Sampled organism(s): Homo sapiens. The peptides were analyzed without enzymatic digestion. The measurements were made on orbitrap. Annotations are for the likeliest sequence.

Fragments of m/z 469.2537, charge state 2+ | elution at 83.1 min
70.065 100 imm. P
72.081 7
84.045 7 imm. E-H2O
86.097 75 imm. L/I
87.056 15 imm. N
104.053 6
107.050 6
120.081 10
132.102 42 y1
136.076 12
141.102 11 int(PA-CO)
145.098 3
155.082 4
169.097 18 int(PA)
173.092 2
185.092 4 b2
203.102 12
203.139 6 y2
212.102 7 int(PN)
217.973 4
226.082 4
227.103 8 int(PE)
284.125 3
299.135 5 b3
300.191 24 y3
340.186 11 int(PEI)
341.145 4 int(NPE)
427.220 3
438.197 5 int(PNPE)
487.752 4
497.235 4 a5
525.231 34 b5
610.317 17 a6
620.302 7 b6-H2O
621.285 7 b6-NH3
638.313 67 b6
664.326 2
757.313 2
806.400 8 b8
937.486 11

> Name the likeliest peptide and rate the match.
SPNPEIPAL (99%)

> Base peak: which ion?
Peak m/z 70.065 -> imm. P: the immonium ion of proline.

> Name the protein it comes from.
Fatty acid synthase (FASN, P49327), residues 361 to 369.

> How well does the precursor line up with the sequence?
Computed m/z 469.2531, giving +1.3 ppm error.